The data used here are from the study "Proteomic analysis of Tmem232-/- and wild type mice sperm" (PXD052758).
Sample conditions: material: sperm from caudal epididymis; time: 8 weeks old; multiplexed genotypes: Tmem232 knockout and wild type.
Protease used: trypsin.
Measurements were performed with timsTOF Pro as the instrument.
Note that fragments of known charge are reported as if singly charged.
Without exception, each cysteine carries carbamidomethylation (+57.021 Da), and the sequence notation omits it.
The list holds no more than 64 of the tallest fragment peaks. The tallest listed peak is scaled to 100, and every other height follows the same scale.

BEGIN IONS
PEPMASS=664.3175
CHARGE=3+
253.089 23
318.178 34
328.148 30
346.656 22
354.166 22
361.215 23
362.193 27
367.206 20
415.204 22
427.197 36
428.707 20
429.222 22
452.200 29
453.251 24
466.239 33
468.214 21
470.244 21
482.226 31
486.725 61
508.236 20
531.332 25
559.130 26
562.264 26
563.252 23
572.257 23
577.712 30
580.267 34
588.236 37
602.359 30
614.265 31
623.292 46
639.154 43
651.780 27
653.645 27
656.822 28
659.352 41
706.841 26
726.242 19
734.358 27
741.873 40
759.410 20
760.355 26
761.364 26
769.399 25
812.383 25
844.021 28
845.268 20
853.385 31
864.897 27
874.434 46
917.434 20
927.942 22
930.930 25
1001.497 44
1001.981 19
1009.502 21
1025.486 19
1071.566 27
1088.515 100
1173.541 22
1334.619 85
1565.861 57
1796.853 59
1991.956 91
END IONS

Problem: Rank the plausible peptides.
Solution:
1) HGAWGAVSHSQLHDFWR, 99%

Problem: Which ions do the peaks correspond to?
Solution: 1088.515 y8 | 486.725 b10-H2O^2+ | 1796.853 y15 | 623.292 y4 | 1001.497 y7 | 741.873 y12^2+ | 580.267 b6 | 466.239 int. HSQL | 452.200 b4 | 656.822 y10^2+ | 761.364 y13-H2O^2+ | 760.355 y5 | 428.707 y6-NH3^2+